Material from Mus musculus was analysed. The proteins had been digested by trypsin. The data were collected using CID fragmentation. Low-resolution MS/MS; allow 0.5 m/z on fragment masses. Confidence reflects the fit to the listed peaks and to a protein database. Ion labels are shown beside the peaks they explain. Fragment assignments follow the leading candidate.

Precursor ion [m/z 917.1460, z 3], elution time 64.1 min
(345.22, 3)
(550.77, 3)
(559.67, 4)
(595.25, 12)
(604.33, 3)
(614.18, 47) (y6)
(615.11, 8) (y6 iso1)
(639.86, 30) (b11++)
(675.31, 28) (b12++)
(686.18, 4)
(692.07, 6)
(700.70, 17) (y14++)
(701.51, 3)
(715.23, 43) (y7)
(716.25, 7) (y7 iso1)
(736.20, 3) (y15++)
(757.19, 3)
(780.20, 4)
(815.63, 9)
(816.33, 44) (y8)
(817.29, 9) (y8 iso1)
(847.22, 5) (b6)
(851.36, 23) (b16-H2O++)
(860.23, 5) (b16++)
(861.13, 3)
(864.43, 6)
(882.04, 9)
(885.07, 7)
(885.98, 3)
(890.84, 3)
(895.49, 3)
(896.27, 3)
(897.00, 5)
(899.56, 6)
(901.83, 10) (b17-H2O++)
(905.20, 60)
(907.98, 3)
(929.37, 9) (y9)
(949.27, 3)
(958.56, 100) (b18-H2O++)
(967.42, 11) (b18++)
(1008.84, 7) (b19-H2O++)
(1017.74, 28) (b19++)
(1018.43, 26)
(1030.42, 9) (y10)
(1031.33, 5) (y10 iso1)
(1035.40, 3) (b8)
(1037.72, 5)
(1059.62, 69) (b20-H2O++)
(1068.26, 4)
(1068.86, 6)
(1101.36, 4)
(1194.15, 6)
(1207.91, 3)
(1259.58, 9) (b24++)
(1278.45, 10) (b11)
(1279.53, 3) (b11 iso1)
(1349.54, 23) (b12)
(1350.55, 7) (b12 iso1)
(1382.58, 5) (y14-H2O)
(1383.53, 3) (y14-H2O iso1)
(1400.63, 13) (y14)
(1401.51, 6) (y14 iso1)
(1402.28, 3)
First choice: [TMT6plex]-GLEC[Carbamidomethyl]SASTTAAAPTTATITTPTALGR (99%)
Modifications: a TMT 6/10/11-plex tag on the N-terminus and carbamidomethylation on C4
Formula: C112[13C]4H198N31[15N]O42S
Theoretical neutral mass: 2748.4167 Da
Precursor mass error: -0.2 ppm
Explained intensity: 73%
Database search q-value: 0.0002
Protein match: Retinoic acid-induced protein 1 (Rai1, Q61818)
Taxon: Mus musculus
Order taken from the database: G1-A6, S7-T8, T9-A11, P13-A16, P21-L24, G25-R26